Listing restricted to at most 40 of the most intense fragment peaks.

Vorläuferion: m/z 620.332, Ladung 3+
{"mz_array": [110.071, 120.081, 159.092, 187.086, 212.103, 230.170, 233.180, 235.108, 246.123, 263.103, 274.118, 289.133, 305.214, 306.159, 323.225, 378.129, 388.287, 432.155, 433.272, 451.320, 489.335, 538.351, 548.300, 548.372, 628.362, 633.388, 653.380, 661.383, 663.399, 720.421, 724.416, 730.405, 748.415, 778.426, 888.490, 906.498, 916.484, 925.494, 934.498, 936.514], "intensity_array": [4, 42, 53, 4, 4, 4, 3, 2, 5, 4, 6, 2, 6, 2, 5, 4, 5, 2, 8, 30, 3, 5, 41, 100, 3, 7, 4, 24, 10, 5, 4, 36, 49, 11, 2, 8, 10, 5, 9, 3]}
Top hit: (tmtpro)-QDISWFDDPK(tmtpro)
P(correct): 99%
PTMs: a TMTpro tag on the N-terminus and a TMTpro tag on K10
Elemental formula: C73[13C]14H129N15[15N]4O25
Share of listed intensity explained: 89%
Cleavages seen: 9 of 9
Order taken from the database: none
Peak annotations:
451.32	y1 +K(tmtpro)
548.37	y2 +P
663.40	y3 +D
778.43	y4 +D
925.49	y5 +F
433.27	b1 +(tmtpro)-Q
548.30	b2 +D
661.38	b3 +I
748.42	b4 +S
934.50	b5 +W
730.41	b4-H2O
916.48	b5-H2O
633.39	a3
720.42	a4
906.50	a5
235.11	internal-FD-CO
246.12	internal-SW-CO
263.10	internal-FD
274.12	internal-SW
378.13	internal-FDD
120.08	immonium F
159.09	immonium W
305.21	whole tag

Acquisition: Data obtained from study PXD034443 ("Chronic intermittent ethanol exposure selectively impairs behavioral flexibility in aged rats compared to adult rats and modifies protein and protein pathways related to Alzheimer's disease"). Biological source: Rattus norvegicus. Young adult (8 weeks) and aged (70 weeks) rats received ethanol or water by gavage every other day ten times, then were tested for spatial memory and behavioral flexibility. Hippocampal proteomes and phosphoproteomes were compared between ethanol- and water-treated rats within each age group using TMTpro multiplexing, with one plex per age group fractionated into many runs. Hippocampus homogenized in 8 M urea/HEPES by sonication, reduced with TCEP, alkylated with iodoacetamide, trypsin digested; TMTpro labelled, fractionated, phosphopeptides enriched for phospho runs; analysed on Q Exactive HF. Sample details: material: hippocampus; time: aged (70 weeks old at start); tmt mix: ethanol gavage and water gavage rats; fraction: 23. Proteolysis was carried out with trypsin. Tandem mass spectra were obtained on Q Exactive HF.